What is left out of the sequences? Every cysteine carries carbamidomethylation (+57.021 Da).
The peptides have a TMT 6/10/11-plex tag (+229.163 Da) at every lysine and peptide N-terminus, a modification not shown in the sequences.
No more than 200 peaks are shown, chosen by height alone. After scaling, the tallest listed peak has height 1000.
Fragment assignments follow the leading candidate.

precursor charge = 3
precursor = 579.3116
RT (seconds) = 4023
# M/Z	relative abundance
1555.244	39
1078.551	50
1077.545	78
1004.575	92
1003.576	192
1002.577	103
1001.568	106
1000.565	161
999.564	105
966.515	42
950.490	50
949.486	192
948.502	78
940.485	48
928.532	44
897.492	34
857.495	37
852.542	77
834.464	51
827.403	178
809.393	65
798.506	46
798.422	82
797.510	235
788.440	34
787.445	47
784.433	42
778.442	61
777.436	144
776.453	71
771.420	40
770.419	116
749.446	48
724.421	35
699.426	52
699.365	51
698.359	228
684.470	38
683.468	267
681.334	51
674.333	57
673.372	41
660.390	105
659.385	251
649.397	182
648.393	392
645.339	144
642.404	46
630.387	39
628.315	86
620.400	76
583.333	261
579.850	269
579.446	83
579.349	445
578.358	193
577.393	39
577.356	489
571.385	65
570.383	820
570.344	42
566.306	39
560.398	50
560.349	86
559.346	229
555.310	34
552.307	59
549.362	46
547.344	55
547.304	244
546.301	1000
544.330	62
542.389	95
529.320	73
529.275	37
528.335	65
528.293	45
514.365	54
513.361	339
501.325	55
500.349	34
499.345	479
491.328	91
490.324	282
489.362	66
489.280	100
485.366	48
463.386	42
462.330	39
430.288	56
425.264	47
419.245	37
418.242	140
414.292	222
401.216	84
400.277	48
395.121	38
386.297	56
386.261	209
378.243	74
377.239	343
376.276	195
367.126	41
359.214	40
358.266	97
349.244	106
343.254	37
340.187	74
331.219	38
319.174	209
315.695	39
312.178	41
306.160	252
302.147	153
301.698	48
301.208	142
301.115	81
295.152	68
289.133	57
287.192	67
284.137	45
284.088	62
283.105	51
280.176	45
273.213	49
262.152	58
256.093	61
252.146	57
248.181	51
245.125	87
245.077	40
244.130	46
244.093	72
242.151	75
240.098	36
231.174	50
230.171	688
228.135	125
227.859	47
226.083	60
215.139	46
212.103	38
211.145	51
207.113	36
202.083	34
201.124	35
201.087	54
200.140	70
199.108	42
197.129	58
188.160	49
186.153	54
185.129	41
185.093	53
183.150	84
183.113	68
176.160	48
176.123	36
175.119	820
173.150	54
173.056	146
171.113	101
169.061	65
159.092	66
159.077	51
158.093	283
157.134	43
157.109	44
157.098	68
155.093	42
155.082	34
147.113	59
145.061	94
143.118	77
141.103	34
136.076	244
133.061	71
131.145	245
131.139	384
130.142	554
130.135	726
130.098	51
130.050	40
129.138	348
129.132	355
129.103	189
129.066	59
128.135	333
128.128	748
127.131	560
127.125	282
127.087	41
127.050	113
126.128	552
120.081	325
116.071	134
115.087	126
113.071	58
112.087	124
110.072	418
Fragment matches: y1 +R 175.119; y2 +S 262.152; y3 +G 319.174; y4 +V 418.242; y5 +A 489.280; y6 +G 546.301; y7 +L 659.385; y8 +Q 787.445; b1 +F 377.239; b2 +L 490.324; b3 +S 577.356; b4 +A 648.393; b5 +Q(+0.98) 777.436; b6 +G 834.464; b7 +D 949.486; b8 +Q 1077.545; y1-H2O 157.109; y1-NH3 158.093; y2-NH3 245.125; y3-NH3 302.147; y4-NH3 401.216; y6-H2O 528.293; y6-NH3 529.275; y8-NH3 770.419; b3-H2O 559.346; b4-H2O 630.387; a1 349.244; a2 462.330; a3 549.362; a4 620.400; a5 749.446; internal GAV 228.135; internal LGA 242.151; internal VGS 244.130; internal GDQ 301.115; R-NH3 immonium 112.087; F immonium 120.081; cleaved tag 230.171; reporter 126.128; reporter 127.125; reporter 127.131; reporter 128.128; reporter 128.135; reporter 129.132; reporter 129.138; reporter 130.135; reporter 130.142; reporter 131.139; reporter 131.145; y1 M+1 176.123; cleaved tag M+1 231.174; b1 M+1 378.243; y4 M+1 419.245; b2 M+1 491.328; y6 M+1 547.304; b3-H2O M+1 560.349; b3 M+1 578.358; b4 M+1 649.397; y7 M+1 660.390; y8-NH3 M+1 771.420; b5 M+1 778.442; b7 M+1 950.490; b8 M+1 1078.551
Peptide matches:
1) FLSAQ(+0.98)GDQLGAVGSR - good
Elemental formula: C72[13C]4H123N20[15N]O25
Error: +1.5 ppm
Explained intensity: 52%
Bond coverage: 14 of 14
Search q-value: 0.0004
Organism: Drosophila melanogaster
Neutral mass: 1734.913 Da
Stretches of unproven order: none

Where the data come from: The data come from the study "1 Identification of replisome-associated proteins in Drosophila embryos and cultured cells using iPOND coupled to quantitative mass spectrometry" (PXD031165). Sample from Drosophila melanogaster. The sample: extract: iPOND streptavidin pull-down of EdU-labelled nascent chromatin; multiplexed conditions: EdU pulse and thymidine chase replicates. Proteins were cut into peptides with trypsin. The technique used to fragment the peptides was HCD.